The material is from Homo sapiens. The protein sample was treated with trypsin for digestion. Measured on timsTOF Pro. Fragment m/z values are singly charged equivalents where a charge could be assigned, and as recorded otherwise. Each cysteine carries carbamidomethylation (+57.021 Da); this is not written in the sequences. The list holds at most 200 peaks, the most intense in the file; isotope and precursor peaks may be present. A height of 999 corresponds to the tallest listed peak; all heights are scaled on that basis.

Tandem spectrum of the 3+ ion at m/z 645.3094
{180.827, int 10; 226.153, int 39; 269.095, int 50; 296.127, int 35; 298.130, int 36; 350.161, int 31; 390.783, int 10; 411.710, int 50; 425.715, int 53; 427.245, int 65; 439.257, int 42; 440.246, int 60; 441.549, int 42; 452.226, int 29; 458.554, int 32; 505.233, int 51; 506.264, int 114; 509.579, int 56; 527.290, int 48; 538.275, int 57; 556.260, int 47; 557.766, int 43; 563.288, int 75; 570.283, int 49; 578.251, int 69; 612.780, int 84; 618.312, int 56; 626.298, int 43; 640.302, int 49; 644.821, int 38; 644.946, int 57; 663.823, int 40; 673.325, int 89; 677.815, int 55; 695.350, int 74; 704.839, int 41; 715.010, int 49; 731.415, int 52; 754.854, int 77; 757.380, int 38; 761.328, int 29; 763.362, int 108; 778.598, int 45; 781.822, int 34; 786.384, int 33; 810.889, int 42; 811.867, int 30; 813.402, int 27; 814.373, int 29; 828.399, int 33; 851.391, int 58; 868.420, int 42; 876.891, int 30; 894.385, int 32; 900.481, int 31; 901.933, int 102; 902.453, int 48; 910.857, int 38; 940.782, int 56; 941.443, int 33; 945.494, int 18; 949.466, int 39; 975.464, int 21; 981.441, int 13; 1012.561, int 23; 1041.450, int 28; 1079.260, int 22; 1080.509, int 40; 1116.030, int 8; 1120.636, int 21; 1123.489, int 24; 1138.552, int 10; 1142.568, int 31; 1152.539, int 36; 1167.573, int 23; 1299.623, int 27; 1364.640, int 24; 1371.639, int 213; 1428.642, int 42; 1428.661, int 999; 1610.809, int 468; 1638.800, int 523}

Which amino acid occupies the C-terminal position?
That is asparagine (N).

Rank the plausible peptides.
KPDVSHGEMVSGFGPIYN (0.99)

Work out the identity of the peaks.
y2 = 296.127; y4 = 506.264; y5 = 563.288; b2 = 226.153; b4 = 440.246; b5 = 527.290; b8^2 = 425.715; b9 = 981.441; b10 = 1080.509; b12^2 = 612.780; b13 = 1371.639; b14 = 1428.661; b15^2 = 763.362; b16 = 1638.800; b13-NH3^2 = 677.815; b15-NH3^2 = 754.854; b16-H2O^2 = 810.889; a16 = 1610.809

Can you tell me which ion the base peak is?
For m/z 1428.661, the assignment is b14: the first 14 residues (KPDVSHGEMVSGFG), charge 1+.

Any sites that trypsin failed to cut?
There are none.

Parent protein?
C4b-binding protein alpha chain (C4BPA, P04003), residues 241 to 258.